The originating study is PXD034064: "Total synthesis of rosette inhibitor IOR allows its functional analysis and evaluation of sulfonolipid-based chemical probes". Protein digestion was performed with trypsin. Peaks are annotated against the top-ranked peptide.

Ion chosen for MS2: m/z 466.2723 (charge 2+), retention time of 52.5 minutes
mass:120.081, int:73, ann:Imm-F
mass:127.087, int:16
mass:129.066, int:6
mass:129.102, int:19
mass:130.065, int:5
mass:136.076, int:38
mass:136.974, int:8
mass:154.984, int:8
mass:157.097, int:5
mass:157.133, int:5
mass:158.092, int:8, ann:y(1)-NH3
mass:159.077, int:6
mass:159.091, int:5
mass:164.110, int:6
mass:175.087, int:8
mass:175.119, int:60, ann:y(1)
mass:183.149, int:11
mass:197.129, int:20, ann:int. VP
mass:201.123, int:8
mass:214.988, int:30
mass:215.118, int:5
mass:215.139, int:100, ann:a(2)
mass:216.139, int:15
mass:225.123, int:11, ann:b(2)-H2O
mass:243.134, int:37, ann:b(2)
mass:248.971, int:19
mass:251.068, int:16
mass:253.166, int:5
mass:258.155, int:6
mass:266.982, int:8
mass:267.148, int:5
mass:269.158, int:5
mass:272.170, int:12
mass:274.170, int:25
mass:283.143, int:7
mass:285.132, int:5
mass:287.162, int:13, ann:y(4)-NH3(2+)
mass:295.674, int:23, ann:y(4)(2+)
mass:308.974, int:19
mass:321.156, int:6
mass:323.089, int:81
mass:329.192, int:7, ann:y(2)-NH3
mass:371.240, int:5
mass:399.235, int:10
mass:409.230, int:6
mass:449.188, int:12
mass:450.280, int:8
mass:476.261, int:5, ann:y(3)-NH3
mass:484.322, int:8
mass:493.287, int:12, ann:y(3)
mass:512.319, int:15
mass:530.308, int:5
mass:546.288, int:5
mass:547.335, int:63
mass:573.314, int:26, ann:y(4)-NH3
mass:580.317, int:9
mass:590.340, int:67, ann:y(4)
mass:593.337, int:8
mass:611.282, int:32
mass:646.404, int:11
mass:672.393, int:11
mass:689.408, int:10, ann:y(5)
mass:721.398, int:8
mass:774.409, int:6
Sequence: EIVPFK[+43.0058]R
Reliability: 90%
Mods: carbamylation on K6
Calculated mass: 930.5287 Da
Error: +1.4 ppm
Protein's organism: Salpingoeca rosetta